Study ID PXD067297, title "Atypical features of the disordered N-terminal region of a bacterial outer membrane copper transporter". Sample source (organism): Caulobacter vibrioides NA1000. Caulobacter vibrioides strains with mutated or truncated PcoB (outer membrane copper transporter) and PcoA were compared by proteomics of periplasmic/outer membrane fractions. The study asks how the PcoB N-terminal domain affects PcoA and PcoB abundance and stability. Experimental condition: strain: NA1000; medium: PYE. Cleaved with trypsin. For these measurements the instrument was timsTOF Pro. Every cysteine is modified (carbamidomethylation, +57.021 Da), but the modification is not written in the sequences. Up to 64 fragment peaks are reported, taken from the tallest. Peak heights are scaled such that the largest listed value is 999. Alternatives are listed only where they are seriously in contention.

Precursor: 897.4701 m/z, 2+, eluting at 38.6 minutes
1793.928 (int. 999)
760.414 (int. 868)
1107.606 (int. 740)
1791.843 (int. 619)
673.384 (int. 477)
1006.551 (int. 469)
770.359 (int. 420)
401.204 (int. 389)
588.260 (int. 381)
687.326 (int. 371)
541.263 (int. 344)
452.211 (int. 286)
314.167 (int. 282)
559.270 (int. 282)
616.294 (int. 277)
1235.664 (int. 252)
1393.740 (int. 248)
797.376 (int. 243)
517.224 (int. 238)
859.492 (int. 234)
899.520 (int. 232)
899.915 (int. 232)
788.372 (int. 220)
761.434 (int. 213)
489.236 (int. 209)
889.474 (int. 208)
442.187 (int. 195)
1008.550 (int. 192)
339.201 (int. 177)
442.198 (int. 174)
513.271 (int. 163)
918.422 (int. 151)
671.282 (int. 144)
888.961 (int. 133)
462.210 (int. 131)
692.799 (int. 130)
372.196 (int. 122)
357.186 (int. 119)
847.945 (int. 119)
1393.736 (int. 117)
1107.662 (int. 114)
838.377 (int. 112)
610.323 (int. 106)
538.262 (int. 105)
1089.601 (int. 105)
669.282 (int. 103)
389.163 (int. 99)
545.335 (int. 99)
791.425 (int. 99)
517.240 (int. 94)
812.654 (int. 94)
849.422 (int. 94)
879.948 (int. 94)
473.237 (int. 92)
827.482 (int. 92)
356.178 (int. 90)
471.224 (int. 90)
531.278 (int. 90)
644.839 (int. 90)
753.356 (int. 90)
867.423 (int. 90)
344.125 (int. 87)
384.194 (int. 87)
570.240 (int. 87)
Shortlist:
* VVDSSAGATFVSGADAVIK 0.99
PTMs: none | Elemental formula: C78H128N20O28 | Monoisotopic mass: 1792.9207 Da | Precursor error: +2.8 ppm | Matched intensity: 52% | Protein: S-layer protein (rsaA, P35828) | Protein's organism: Caulobacter vibrioides | Neutral mass: 1792.926 Da | Termini: one end was not made by the enzyme
Marked peaks:
- 545.335: y5
- 673.384: y7
- 760.414: y8
- 859.492: y9
- 1006.551: y10
- 1107.606: y11
- 1235.664: y13
- 1393.736: y15
- 847.945: y18++
- 314.167: b3
- 401.204: b4
- 559.270: b6
- 616.294: b7
- 687.326: b8
- 788.372: b9
- 1089.601: y11-H2O
- 644.839: y14-H2O++
- 541.263: b6-H2O
- 770.359: b9-H2O
- 531.278: a6
- 888.961: prec-NH3++
- 1793.928: prec